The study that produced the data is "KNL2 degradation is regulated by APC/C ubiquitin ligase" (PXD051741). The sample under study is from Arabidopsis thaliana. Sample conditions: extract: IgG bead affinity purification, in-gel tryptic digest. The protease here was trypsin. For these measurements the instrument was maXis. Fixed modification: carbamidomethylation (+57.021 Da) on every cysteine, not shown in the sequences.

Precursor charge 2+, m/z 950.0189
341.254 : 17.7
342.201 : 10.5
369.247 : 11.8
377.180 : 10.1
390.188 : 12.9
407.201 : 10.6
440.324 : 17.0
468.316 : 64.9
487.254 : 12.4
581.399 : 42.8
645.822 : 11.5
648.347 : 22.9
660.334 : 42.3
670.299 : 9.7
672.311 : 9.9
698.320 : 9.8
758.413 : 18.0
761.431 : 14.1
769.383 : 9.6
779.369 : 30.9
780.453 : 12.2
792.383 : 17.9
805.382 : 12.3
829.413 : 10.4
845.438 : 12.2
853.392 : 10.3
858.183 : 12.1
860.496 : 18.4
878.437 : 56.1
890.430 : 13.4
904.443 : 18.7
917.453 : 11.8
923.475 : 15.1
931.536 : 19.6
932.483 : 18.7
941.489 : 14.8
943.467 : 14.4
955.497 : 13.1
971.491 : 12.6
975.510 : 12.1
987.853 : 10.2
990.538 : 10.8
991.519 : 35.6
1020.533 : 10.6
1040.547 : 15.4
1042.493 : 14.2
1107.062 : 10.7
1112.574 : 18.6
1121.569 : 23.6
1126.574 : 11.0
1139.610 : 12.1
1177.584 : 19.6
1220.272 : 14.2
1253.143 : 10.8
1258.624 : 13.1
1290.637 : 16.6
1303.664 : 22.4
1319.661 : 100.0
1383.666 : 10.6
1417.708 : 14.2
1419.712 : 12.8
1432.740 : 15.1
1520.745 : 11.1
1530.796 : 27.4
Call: VIGVLNGDEAAVILQTMR
Match probability: 90%
Modifications: none; Formula: C82H143N23O26S; Share of listed intensity explained: 17%; Bond coverage: 8 of 17; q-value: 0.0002; Observed mass: 1898.023 Da; Residues whose order the peaks leave open: V1-V4, G7-A10, L14-Q15, T16-R18
Matched peaks:
407.201,y3
648.347,y5
761.431,y6
860.496,y7
931.536,y8
1303.664,y12
1417.708,y13
1530.796,y14
369.247,b4
1121.569,b12-NH3
341.254,a4